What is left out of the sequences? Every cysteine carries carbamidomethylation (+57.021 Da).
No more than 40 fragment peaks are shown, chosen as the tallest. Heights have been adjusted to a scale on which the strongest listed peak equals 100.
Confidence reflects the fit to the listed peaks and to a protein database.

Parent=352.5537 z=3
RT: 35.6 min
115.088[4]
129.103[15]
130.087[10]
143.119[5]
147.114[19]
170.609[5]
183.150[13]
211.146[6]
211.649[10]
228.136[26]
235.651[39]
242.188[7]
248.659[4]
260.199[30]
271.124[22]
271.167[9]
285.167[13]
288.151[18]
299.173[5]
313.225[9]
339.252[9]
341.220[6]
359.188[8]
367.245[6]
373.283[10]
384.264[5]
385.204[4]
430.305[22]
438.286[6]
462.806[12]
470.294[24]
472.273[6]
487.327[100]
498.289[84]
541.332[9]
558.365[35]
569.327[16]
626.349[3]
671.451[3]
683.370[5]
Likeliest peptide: MRPLAGGLLK [0.99]
Molecular formula: C47H86N14O11S
Theoretical neutral mass: 1054.6321 Da
Explained intensity: 89%
Protein: Protein FAM3B (FAM3B, P58499)
Position in protein: 1-10
Taxon: Homo sapiens
Neutral mass: 1054.639 Da
Residues the ladder does not order: none
Fragment matches: y5 487.327, b4 498.289, y5-NH3 2+ 235.651, y6 558.365, y2 260.199, internal GGL 228.136, a4 470.294, b2-NH3 271.124, y4 430.305, y1 147.114, b2 288.151, b5 569.327, y1-H2O 129.103, b5 2+ 285.167, internal PL-CO 183.150, y9 2+ 462.806, y3 373.283, y1-NH3 130.087, a5 541.332, y2-H2O 242.188, internal GGLL 341.220, internal RPLA 438.286, internal RPL 367.245, internal PL 211.146, internal LAGG 299.173, b7 683.370, b3 385.204, b6 626.349, y7 671.451

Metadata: The sample under study is from Homo sapiens. The sample was digested using trypsin. Fragmentation technique: HCD.